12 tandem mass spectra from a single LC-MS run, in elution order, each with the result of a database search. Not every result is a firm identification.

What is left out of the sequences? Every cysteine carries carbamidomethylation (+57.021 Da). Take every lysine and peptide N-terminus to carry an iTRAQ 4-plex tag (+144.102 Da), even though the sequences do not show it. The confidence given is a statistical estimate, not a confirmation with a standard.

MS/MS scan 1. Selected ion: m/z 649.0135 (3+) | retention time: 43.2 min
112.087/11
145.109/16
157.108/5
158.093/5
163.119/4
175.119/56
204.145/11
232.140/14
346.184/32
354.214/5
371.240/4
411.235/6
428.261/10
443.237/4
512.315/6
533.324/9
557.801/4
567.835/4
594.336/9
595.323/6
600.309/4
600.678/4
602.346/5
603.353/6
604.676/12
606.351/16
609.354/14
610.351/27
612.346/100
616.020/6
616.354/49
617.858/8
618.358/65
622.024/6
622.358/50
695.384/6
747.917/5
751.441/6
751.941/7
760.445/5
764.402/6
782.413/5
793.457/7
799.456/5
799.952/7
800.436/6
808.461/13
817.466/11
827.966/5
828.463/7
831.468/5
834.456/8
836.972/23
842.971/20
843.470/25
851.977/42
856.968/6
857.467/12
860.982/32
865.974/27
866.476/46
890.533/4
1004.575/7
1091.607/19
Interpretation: SGGPPPKRST[Phospho]PSGPVR (90%); alternatively SGGPPPKRS[Phospho]TPSGPVR (10%)
Mods: phosphorylation on T10; Elemental formula: C75[13C]6H138N25[15N]2O26P; Monoisotopic mass: 1944.0186 Da; Bonds covered: 8 of 15; Observed mass: 1944.019 Da
Annotated peaks, taking the likeliest candidate:
175.119: y1
371.240: y3
428.261: y4
612.346: y6
800.436: y13²⁺
232.140: b1
346.184: b3
443.237: b4
533.324: b8²⁺
157.108: y1-H2O
158.093: y1-NH3
354.214: y3-NH3
411.235: y4-NH3
594.336: y6-H2O
595.323: y6-NH3
695.384: y7-H3PO4
782.413: y8-H3PO4
751.441: y13-H3PO4²⁺
808.461: y15-H3PO4²⁺
567.835: b9-H2O²⁺
618.358: b10-H3PO4²⁺
836.972: b15-H3PO4²⁺
204.145: a1
616.354: precursor-H3PO4³⁺
112.087: imm. R-NH3
145.109: whole tag
751.941: y13-H3PO4²⁺ iso1

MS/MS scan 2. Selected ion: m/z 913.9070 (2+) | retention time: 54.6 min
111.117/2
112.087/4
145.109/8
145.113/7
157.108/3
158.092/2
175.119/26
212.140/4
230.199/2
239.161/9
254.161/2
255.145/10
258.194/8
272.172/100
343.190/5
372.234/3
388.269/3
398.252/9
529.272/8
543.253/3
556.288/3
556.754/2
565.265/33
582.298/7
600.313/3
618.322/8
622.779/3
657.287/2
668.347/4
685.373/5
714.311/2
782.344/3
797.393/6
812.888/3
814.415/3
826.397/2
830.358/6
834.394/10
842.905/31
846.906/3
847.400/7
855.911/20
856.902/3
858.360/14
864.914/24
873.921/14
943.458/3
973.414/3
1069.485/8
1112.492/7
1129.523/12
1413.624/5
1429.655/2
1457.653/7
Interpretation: LGTS[Phospho]DGEEERQEPR (60%); alternatively LGT[Phospho]SDGEEERQEPR (40%)
Source protein: tRNA methyltransferase 10 homolog A (Trmt10a, Q8C1Z8); Observed mass: 1825.799 Da
Annotated peaks, taking the likeliest candidate:
175.119: y1
272.172: y2
529.272: y4
685.373: y5
814.415: y6
943.458: y7
1129.523: y9
565.265: y9²⁺
622.779: y10²⁺
258.194: b1
157.108: y1-H2O
158.092: y1-NH3
254.161: y2-H2O
255.145: y2-NH3
668.347: y5-NH3
797.393: y6-NH3
1112.492: y9-NH3
556.754: y9-NH3²⁺
657.287: y11-H3PO4²⁺
398.252: b3-H2O
600.313: b5-H3PO4
1457.653: b12-H3PO4
230.199: a1
388.269: a3
864.914: precursor-H3PO4²⁺
543.253: int(EERQ)
112.087: imm. R-NH3
145.109: whole tag

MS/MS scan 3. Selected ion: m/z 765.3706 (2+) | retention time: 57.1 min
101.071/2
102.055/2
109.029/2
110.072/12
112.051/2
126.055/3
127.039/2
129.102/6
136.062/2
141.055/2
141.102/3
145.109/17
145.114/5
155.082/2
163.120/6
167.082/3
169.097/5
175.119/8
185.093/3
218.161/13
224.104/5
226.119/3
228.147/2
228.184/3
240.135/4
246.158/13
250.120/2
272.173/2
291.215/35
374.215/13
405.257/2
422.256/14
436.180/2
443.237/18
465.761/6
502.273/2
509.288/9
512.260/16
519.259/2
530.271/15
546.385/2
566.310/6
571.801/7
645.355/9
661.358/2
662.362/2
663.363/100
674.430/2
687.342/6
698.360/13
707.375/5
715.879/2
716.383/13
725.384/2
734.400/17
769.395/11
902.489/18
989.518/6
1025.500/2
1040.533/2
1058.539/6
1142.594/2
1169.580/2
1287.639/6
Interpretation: TQS[Phospho]SPAAPGSMK (95%); alternatively TQSS[Phospho]PAAPGSMK (5%)
Mods: phosphorylation on S3; Elemental formula: C55[13C]6H105N16[15N]2O23PS; Monoisotopic mass: 1528.7200 Da; Bonds covered: 10 of 11; Source protein: Histone deacetylase 5 (Hdac5, Q9Z2V6); Observed mass: 1528.727 Da
Annotated peaks, taking the likeliest candidate:
291.215: y1
422.256: y2
509.288: y3
566.310: y4
663.363: y5
734.400: y6
902.489: y8
989.518: y9
246.158: b1
374.215: b2
645.355: y5-H2O
1058.539: y10-H3PO4
443.237: b3-H3PO4
530.271: b4-H3PO4
698.360: b6-H3PO4
769.395: b7-H3PO4
218.161: a1
716.383: precursor-H3PO4²⁺
141.102: int(PA-CO)
155.082: int(PG)
167.082: int(SP-H2O)
169.097: int(PA)
185.093: int(SP)
226.119: int(APG)
240.135: int(PAA)
101.071: imm. Q
145.109: whole tag

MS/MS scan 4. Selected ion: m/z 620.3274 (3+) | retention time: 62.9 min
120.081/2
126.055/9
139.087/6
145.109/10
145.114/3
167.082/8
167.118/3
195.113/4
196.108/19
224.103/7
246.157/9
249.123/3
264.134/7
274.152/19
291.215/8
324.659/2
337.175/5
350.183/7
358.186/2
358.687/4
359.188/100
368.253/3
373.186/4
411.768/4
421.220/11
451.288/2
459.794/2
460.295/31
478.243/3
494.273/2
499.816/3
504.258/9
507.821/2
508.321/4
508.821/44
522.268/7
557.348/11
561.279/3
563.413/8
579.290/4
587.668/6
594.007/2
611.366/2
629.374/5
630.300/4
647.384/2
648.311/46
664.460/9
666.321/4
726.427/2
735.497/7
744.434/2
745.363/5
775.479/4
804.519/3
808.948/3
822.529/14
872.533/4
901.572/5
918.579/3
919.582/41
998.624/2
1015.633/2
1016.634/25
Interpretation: EFTGS[Phospho]PPPSATKK (99%)
Mods: phosphorylation on S5; Elemental formula: C72[13C]9H132N18[15N]3O26P; Monoisotopic mass: 1857.9603 Da; Bonds covered: 12 of 12; Source protein: TBC1 domain family member 5 (Tbc1d5, Q80XQ2); Observed mass: 1857.960 Da
Annotated peaks:
291.215: y1
563.413: y2
664.460: y3
735.497: y4
368.253: y4²⁺
822.529: y5
411.768: y5²⁺
919.582: y6
460.295: y6²⁺
1016.634: y7
508.821: y7²⁺
557.348: y8²⁺
274.152: b1
421.220: b2
522.268: b3
579.290: b4
804.519: y5-H2O
901.572: y6-H2O
451.288: y6-H2O²⁺
998.624: y7-H2O
499.816: y7-H2O²⁺
744.434: y12-H3PO4²⁺
504.258: b3-H2O
561.279: b4-H2O
648.311: b5-H3PO4
745.363: b6-H3PO4
246.157: a1
494.273: a3
587.668: precursor-H3PO4³⁺
167.118: int(PP-CO)
195.113: int(PP)
249.123: int(FT)
629.374: int(PSATK)
726.427: int(PPSATK)
120.081: imm. F
145.109: whole tag

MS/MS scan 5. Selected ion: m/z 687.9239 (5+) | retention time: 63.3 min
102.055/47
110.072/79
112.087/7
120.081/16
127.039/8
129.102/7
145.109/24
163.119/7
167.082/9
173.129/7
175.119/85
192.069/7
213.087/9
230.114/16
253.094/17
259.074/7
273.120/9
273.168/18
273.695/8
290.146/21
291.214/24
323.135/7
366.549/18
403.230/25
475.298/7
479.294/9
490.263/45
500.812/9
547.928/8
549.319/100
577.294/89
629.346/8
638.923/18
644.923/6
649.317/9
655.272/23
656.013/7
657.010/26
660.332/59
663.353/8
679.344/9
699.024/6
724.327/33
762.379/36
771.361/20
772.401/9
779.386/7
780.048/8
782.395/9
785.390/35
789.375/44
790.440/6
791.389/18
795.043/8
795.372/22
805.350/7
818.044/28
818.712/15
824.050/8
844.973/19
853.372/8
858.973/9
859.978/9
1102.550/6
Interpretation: KTPEGRAS[Phospho]PALGSGHHDGSGDSLEM[Oxidation]SSLDR (85%); alternatively KT[Phospho]PEGRASPALGSGHHDGSGDSLEM[Oxidation]SSLDR (5%)
Mods: phosphorylation on S8 and oxidation on M25; Elemental formula: C131[13C]6H224N43[15N]2O54PS; Monoisotopic mass: 3434.5766 Da; Bonds covered: 10 of 29; Observed mass: 3434.583 Da
Annotated peaks, taking the likeliest candidate:
175.119: y1
290.146: y2
403.230: y3
490.263: y4
577.294: y5
724.327: y6
853.372: y7
479.294: b6²⁺
795.043: b21³⁺
824.050: b22³⁺
273.120: y2-NH3
660.332: y6-CH4SO
789.375: y7-CH4SO
549.319: b8-H3PO4²⁺
790.440: b14-H3PO4²⁺
858.973: b15-H3PO4²⁺
253.094: int(HD)
102.055: imm. E
110.072: imm. H
112.087: imm. R-NH3
145.109: whole tag
795.372: b21³⁺ iso1

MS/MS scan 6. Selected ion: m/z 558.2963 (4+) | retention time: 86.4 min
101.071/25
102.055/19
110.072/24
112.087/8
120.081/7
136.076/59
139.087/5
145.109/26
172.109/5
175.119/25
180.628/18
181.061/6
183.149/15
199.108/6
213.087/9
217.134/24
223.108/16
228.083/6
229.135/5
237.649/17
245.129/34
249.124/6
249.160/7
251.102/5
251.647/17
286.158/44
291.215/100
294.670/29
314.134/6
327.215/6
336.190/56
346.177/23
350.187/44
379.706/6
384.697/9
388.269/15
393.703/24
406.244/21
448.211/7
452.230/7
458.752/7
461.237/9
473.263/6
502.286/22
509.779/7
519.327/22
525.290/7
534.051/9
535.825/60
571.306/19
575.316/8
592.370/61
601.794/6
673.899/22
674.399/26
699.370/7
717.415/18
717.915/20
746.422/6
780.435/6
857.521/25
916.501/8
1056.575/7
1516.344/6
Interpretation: RSNS[Phospho]QSYIGRPIQLDK (99%)
Mods: phosphorylation on S4; Elemental formula: C87[13C]6H157N28[15N]2O31P; Monoisotopic mass: 2229.1511 Da; Bonds covered: 9 of 15; Source protein: Serine/threonine-protein kinase D1 (Prkd1, Q62101); Observed mass: 2229.156 Da
Annotated peaks:
291.215: y1
406.244: y2
519.327: y3
857.521: y6
535.825: y8²⁺
592.370: y9²⁺
673.899: y10²⁺
717.415: y11²⁺
502.286: b3
251.647: b3²⁺
916.501: y15-H3PO4²⁺
571.306: b4-H3PO4
286.158: b4-H3PO4²⁺
699.370: b5-H3PO4
350.187: b5-H3PO4²⁺
393.703: b6-H3PO4²⁺
223.108: int(SY-CO)
251.102: int(SY)
327.215: int(IGR)
101.071: imm. Q
112.087: imm. R-NH3
136.076: imm. Y
145.109: whole tag
674.399: y10²⁺ iso1
717.915: y11²⁺ iso1

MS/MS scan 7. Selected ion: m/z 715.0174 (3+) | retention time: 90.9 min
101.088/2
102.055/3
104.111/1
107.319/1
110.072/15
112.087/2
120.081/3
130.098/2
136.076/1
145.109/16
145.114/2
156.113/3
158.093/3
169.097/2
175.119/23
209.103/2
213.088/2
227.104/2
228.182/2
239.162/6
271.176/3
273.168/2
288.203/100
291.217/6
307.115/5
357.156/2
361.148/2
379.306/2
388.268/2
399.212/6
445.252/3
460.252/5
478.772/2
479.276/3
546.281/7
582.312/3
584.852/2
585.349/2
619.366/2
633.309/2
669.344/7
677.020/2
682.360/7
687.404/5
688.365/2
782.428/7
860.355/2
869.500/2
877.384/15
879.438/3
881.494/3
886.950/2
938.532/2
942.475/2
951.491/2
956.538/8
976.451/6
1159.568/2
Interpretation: QGS[Phospho]FSEDVISHKGDLR (90%); alternatively QGSFS[Phospho]EDVISHKGDLR (5%)
Mods: phosphorylation on S3; Elemental formula: C83[13C]6H144N25[15N]2O32P; Monoisotopic mass: 2142.0350 Da; Bonds covered: 7 of 15; Source protein: Microtubule-actin cross-linking factor 1, isoforms 1/2/3/4 (Macf1, Q9QXZ0); Observed mass: 2142.030 Da
Annotated peaks, taking the likeliest candidate:
175.119: y1
288.203: y2
460.252: y4
869.500: y6
956.538: y7
478.772: y7²⁺
584.852: y9²⁺
273.168: b1
158.093: y1-NH3
271.176: y2-NH3
938.532: y7-H2O
886.950: y15-H3PO4²⁺
399.212: b3-H3PO4
546.281: b4-H3PO4
633.309: b5-H3PO4
877.384: b7-H3PO4
976.451: b8-H3PO4
879.438: b14-H3PO4²⁺
682.360: precursor-H3PO4³⁺
445.252: int(KGD)
582.312: int(HKGD)
102.055: imm. E
110.072: imm. H
112.087: imm. R-NH3
120.081: imm. F
145.109: whole tag
585.349: y9²⁺ iso1

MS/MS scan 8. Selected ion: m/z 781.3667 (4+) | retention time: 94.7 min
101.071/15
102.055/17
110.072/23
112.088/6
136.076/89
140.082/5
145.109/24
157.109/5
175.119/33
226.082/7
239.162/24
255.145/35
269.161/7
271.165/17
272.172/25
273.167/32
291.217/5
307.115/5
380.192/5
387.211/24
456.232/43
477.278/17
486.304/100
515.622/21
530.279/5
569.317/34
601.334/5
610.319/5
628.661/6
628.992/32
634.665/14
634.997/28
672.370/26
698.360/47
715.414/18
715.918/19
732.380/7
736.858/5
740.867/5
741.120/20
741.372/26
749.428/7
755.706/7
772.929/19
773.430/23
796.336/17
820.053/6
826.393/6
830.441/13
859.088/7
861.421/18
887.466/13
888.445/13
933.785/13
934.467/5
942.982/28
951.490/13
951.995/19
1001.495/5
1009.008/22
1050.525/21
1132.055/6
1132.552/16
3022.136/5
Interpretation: QNS[Phospho]LEYM[Oxidation]DQNDDRLKSEADTLPR (99%)
Mods: phosphorylation on S3 and oxidation on M7; Elemental formula: C120[13C]6H205N36[15N]2O50PS; Monoisotopic mass: 3121.4267 Da; Bonds covered: 15 of 22; Source protein: Hepatic and glial cell adhesion molecule (Hepacam, Q640R3); Observed mass: 3121.438 Da
Annotated peaks:
175.119: y1
272.172: y2
486.304: y4
601.334: y5
672.370: y6
888.445: y8
715.414: y11²⁺
477.278: y11³⁺
772.929: y12²⁺
515.622: y12³⁺
830.441: y13²⁺
887.466: y14²⁺
951.490: y15²⁺
634.665: y15³⁺
1009.008: y16²⁺
273.167: b1
387.211: b2
796.336: b5
157.109: y1-H2O
255.145: y2-NH3
942.982: y15-NH3²⁺
456.232: b3-H3PO4
569.317: b4-H3PO4
698.360: b5-H3PO4
861.421: b6-H3PO4
101.071: imm. Q
102.055: imm. E
112.088: imm. R-NH3
136.076: imm. Y
145.109: whole tag
634.997: y15³⁺ iso1
715.918: y11²⁺ iso1
773.430: y12²⁺ iso1
951.995: y15²⁺ iso1

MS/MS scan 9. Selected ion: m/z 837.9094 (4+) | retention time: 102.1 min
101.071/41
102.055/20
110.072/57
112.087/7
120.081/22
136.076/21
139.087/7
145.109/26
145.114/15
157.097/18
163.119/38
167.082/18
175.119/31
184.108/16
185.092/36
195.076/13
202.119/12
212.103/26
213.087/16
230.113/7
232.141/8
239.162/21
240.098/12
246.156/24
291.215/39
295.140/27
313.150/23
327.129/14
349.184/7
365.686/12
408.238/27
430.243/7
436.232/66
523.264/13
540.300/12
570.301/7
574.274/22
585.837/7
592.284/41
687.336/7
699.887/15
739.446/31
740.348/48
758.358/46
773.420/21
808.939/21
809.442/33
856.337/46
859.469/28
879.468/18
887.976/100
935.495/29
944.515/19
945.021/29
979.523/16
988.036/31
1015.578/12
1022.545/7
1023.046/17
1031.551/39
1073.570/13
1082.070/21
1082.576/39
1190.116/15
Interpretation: SGFSS[Phospho]PSPSQTSSLGTAFTQHHRPVITGPR (90%)
Mods: phosphorylation on S5; Elemental formula: C139[13C]3H223N43[15N]O48P; Monoisotopic mass: 3347.6170 Da; Bonds covered: 15 of 29; Source protein: Nuclear factor 1 A-type (Nfia, Q02780); Observed mass: 3347.608 Da
Annotated peaks:
175.119: y1
430.243: y4
739.446: y7
699.887: y12²⁺
773.420: y13²⁺
808.939: y14²⁺
859.469: y15²⁺
887.976: y16²⁺
944.515: y17²⁺
988.036: y18²⁺
1031.551: y19²⁺
1082.070: y20²⁺
232.141: b1
436.232: b3
523.264: b4
1015.578: y9-NH3
879.468: y16-NH3²⁺
979.523: y18-NH3²⁺
1022.545: y19-H2O²⁺
1023.046: y19-NH3²⁺
1073.570: y20-NH3²⁺
592.284: b5-H3PO4
856.337: b7-H2O
408.238: a3
157.097: int(PS-CO)
167.082: int(PS-H2O)
185.092: int(PS)
202.119: int(QT-CO)
212.103: int(QT-H2O)
230.113: int(QT)
295.140: int(PSQ-H2O)
313.150: int(PSQ)
101.071: imm. Q
110.072: imm. H
112.087: imm. R-NH3
120.081: imm. F
145.109: whole tag
809.442: y14²⁺ iso1
945.021: y17²⁺ iso1
1082.576: y20²⁺ iso1

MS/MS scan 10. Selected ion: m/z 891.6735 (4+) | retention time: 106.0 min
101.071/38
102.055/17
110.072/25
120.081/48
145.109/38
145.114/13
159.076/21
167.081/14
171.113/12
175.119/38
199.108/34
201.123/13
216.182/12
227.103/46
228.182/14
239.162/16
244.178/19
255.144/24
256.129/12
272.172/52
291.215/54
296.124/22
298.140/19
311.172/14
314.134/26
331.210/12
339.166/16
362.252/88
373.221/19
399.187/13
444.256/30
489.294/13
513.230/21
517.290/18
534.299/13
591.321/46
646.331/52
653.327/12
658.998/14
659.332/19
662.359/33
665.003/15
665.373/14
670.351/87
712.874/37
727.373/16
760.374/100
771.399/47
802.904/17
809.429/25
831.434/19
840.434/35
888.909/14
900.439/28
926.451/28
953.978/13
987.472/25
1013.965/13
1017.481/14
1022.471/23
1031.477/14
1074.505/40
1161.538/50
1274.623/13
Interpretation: VSWENPS[Phospho]PEKPSAPESAQLSSSETPEATPR (98%)
Mods: phosphorylation on S7; Elemental formula: C144[13C]6H236N39[15N]2O57P; Monoisotopic mass: 3562.6708 Da; Bonds covered: 16 of 29; Source protein: Pleckstrin homology domain-containing family O member 2 (Plekho2, Q8K124); Observed mass: 3562.665 Da
Annotated peaks:
175.119: y1
272.172: y2
373.221: y3
444.256: y4
670.351: y6
771.399: y7
900.439: y8
987.472: y9
1074.505: y10
1161.538: y11
1274.623: y12
244.178: b1
331.210: b2
517.290: b3
646.331: b4
760.374: b5
255.144: y2-NH3
653.327: y6-NH3
926.451: b7-H3PO4
712.874: b10-H3PO4²⁺
840.434: b13-H3PO4²⁺
216.182: a1
489.294: a3
159.076: int(SA)
171.113: int(TP-CO)
199.108: int(TP)
201.123: int(LS)
227.103: int(PE)
256.129: int(PSA)
296.124: int(PES-H2O)
298.140: int(APE)
314.134: int(PES)
399.187: int(TPEA)
513.230: int(PESAQ)
101.071: imm. Q
102.055: imm. E
145.109: whole tag

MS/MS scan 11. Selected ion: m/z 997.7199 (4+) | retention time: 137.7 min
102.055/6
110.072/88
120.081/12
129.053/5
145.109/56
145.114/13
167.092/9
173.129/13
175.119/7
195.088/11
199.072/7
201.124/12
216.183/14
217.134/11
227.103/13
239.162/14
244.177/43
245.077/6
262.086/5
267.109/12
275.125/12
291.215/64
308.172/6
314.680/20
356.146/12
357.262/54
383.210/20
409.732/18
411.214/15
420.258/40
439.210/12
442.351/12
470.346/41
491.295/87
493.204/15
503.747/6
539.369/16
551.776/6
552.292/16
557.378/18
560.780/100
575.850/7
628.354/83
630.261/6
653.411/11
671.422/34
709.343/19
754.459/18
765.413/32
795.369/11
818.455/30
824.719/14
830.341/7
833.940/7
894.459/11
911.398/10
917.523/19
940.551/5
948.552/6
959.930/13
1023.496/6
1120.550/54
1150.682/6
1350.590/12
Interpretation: VILSNM[Oxidation]VSISSEPFGHLVDDGDIS[Phospho]DPEEHHAEK (98%)
Mods: oxidation on M6 and phosphorylation on S24; Elemental formula: C163[13C]6H264N43[15N]2O62PS; Monoisotopic mass: 3986.8489 Da; Bonds covered: 15 of 32; Source protein: EARP and GARP complex-interacting protein 1 (Eipr1, Q8K0G5); Observed mass: 3986.850 Da
Annotated peaks:
291.215: y1
420.258: y2
491.295: y3
628.354: y4
314.680: y4²⁺
765.413: y5
383.210: y5²⁺
894.459: y6
1023.496: y7
1120.550: y8
560.780: y8²⁺
244.177: b1
357.262: b2
470.346: b3
557.378: b4
671.422: b5
818.455: b6
917.523: b7
551.776: y8-H2O²⁺
709.343: y11-H3PO4²⁺
795.369: y13-H3PO4²⁺
959.930: y16-H3PO4²⁺
539.369: b4-H2O
653.411: b5-H2O
754.459: b6-CH4SO
216.183: a1
442.351: a3
167.092: int(GH-CO)
173.129: int(LS-CO)
195.088: int(GH)
201.124: int(LS)
227.103: int(EP)
262.086: int(NM[Oxidation])
267.109: int(EH)
275.125: int(HH)
308.172: int(GHL)
356.146: int(PEE)
439.210: int(PFGH)
493.204: int(PEEH)
552.292: int(PFGHL)
630.261: int(PEEHH)
102.055: imm. E
110.072: imm. H
120.081: imm. F
145.109: whole tag

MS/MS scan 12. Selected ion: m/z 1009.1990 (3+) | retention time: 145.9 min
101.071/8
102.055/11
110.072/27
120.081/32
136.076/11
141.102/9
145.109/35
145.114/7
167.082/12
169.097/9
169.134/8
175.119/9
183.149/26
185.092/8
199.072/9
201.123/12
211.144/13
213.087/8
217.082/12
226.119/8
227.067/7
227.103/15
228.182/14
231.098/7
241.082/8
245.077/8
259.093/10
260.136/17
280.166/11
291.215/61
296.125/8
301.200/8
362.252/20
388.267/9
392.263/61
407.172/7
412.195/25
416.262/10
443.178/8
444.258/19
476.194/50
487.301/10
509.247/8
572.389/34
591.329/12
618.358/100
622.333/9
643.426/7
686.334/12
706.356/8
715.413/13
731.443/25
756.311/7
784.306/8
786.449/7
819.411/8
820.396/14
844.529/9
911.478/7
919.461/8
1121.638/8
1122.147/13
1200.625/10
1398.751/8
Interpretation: DM[Oxidation]S[Phospho]PLPESEVTLGKDVVILPETK (90%)
Mods: oxidation on M2 and phosphorylation on S3; Elemental formula: C122[13C]9H222N28[15N]3O45PS; Monoisotopic mass: 3024.5707 Da; Bonds covered: 8 of 22; Source protein: Microtubule-associated protein 4 (Map4, P27546); Observed mass: 3024.575 Da
Annotated peaks:
291.215: y1
392.263: y2
618.358: y4
731.443: y5
844.529: y6
1121.638: y18²⁺
260.136: b1
407.172: b2
784.306: b5
476.194: b3-H3PO4
686.334: b5-H3PO4
756.311: a5
443.178: int(PESE)
487.301: int(KDV)
102.055: imm. E
145.109: whole tag
1122.147: y18²⁺ iso1

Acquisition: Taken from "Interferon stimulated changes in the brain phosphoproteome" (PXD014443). Organism: Mus musculus. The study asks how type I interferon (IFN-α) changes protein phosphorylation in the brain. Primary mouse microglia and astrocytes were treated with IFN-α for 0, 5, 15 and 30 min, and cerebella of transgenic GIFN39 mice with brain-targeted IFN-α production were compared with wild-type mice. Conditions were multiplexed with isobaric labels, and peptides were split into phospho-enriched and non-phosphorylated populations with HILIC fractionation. The peptides come from proteins digested with trypsin. The data come from Q Exactive.